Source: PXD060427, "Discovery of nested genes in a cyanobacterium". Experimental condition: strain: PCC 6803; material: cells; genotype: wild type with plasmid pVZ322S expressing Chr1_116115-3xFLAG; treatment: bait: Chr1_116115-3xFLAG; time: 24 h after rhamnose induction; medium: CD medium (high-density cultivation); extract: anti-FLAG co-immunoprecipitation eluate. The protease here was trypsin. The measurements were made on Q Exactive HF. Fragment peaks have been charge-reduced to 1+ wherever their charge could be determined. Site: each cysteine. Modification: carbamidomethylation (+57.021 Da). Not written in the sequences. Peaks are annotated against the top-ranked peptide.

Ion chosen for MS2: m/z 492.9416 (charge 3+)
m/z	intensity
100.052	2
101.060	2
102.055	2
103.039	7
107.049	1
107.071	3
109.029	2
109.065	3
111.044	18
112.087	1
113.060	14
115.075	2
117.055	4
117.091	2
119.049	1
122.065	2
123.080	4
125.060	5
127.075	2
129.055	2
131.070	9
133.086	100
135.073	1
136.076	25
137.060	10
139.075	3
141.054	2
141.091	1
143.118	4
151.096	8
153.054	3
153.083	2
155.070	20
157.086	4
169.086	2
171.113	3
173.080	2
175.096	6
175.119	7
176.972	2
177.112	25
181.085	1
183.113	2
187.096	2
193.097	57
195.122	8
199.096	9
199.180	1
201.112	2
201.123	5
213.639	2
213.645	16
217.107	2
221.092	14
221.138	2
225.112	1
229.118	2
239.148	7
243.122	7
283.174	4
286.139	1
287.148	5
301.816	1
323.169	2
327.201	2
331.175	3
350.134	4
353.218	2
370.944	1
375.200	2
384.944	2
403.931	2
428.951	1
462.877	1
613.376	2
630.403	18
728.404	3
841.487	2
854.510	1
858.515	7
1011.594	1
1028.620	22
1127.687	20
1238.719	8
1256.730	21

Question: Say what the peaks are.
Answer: y1 = 175.119 | y5 = 630.403 | y7 = 858.515 | y9 = 1028.620 | y10 = 1127.687 | y11 = 1256.730 | b2 = 221.092 | b3 = 350.134 | y5-NH3 = 613.376 | y6-NH3 = 728.404 | y7-NH3 = 841.487 | y9-NH3 = 1011.594 | y11-H2O = 1238.719 | a2 = 193.097 | internal EVG = 286.139 | imm(E) = 102.055 | imm(R-NH3) = 112.087 | imm(Y) = 136.076

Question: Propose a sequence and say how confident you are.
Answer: GYEVGILDSLVRR [0.99]

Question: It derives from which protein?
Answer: Sulfolipid biosynthesis protein SqdB (sqdB, P73128), residues 24 to 36.

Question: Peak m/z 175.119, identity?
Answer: mz=175.119; ion=y1; description=the last residue (R), charge 1+

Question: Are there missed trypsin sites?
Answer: 1 missed, following R12.